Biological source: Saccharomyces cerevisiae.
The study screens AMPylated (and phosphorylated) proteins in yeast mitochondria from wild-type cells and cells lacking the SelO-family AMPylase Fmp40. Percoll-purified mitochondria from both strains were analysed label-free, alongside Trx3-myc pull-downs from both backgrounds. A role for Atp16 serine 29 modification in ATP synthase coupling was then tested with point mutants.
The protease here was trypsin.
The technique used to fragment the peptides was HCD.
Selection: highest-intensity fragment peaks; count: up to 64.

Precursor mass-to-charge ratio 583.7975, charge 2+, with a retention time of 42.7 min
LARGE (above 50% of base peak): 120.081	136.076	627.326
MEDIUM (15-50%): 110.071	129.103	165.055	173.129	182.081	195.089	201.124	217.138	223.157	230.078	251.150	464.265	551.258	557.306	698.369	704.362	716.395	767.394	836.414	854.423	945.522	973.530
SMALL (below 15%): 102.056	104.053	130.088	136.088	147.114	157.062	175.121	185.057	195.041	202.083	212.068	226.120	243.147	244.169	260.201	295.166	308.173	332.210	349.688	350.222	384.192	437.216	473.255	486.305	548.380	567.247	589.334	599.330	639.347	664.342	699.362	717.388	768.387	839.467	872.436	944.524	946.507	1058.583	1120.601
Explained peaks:
immonium Y 136.08
b5 627.33
y1 182.08
immonium H 110.07
b4 464.27
b8-H2O 854.42
b2 251.15
b7-H2O 767.39
b6 698.37
a2 223.16
b6^2 349.69
b8 872.44
b3-H2O 332.21
b7-NH3 768.39
b3 350.22
a5 599.33
y2 295.17
b7-H2O^2 384.19
Assignment: HIVNYASSLY, confident
Theoretical neutral mass: 1165.5768 Da
Precursor mass error: +3.1 ppm
Intensity explained: 40%
Cleavages seen: 7 of 9
Species: Saccharomyces cerevisiae
Termini: one end was not made by the enzyme
Order not shown by the fragments: H1-I2